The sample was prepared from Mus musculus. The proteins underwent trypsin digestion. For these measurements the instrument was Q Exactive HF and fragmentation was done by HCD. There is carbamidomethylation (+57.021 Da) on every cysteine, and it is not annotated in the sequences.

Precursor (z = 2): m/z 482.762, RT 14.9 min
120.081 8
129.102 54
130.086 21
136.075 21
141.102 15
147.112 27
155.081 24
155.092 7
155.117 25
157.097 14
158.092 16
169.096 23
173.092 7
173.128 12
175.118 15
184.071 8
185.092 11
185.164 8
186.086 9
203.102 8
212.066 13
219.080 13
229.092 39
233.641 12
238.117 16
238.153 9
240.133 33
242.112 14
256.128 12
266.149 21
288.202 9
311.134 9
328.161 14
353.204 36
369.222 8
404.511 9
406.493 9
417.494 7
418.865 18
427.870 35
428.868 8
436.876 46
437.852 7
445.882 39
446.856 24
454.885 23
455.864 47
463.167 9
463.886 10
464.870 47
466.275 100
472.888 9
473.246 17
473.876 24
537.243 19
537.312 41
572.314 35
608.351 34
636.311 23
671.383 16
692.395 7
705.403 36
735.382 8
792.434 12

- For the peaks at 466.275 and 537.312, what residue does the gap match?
  The residue mass of alanine (A) is 71.037, which matches the gap of 71.037.

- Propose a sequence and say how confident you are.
  #1 ATSPAAPPPR (very strong)

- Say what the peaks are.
  175.118: y1
369.222: y3
466.275: y4
537.312: y5
608.351: y6
705.403: y7
353.204: y7^2+
792.434: y8
173.092: b2
158.092: y1-17
155.081: b2-18
242.112: b3-18
238.117: internal-SPA-18
240.133: internal-PAA
256.128: internal-SPA
266.149: internal-APP